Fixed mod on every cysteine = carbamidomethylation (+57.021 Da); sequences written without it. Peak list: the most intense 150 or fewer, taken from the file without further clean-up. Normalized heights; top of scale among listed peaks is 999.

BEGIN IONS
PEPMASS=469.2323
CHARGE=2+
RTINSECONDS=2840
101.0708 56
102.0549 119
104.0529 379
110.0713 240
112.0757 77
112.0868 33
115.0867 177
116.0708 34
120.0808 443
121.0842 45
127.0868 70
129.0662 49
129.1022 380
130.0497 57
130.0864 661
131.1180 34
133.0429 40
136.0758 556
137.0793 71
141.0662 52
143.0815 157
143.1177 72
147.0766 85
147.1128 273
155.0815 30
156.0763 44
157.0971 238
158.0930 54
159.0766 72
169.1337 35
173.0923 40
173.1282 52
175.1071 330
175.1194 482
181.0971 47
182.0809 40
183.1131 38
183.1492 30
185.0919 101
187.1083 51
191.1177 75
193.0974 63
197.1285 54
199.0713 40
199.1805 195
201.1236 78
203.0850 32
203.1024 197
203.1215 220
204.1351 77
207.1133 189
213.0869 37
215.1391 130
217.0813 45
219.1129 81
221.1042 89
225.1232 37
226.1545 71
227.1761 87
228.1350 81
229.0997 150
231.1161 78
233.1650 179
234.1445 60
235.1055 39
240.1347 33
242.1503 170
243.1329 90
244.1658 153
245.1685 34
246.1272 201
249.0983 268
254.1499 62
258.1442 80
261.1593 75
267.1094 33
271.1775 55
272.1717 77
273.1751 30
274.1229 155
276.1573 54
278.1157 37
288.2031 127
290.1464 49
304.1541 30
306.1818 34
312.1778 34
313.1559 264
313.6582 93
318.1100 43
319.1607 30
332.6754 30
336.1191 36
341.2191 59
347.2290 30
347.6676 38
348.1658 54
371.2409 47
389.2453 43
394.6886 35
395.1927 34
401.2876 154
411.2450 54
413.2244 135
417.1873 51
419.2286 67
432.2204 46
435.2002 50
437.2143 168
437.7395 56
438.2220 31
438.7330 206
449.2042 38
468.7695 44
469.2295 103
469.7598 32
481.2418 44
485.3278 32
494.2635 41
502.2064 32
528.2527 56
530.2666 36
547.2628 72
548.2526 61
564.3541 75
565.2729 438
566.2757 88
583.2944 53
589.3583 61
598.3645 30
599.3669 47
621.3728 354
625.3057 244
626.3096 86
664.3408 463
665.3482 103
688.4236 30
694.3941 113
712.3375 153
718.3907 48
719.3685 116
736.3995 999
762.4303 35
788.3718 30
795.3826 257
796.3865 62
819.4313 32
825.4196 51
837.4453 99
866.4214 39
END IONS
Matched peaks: 175.1194 is y1 +R | 290.1464 is y2 +D | 437.2143 is y3 +F | 565.2729 is y4 +Q | 664.3408 is y5 +V | 332.6754 is y5 2+ | 795.3826 is y6 +M | 866.4214 is y7 +A | 143.0815 is b2 +AA | 274.1229 is b3 +M | 158.0930 is y1-NH3 | 547.2628 is y4-H2O | 548.2526 is y4-NH3 | 115.0867 is a2 | 246.1272 is a3 | 469.2295 is p 2+ | 101.0708 is immonium Q | 104.0529 is immonium M | 112.0868 is immonium R-NH3 | 120.0808 is immonium F | 121.0842 is immonium F M+1 | 438.2220 is y3 M+1 | 566.2757 is y4 M+1 | 665.3482 is y5 M+1 | 796.3865 is y6 M+1
Candidates, best first:
  AAMVQFDR (confidence 99%)
Chemical formula: C40H64N12O12S | Bond coverage: 7 of 7 | From protein: Conserved oligomeric Golgi complex subunit 6 (COG6, Q9Y2V7) | Position in protein: 580-587 | Taxon: Homo sapiens | Measured neutral mass: 936.450 Da | Order taken from the database: none

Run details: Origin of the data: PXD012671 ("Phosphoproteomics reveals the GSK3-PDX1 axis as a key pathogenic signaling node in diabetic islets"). Organisms in this study: Homo sapiens and Mus musculus. The protease used was trypsin. Mass spectrometer: Q Exactive. Fragmentation method: HCD.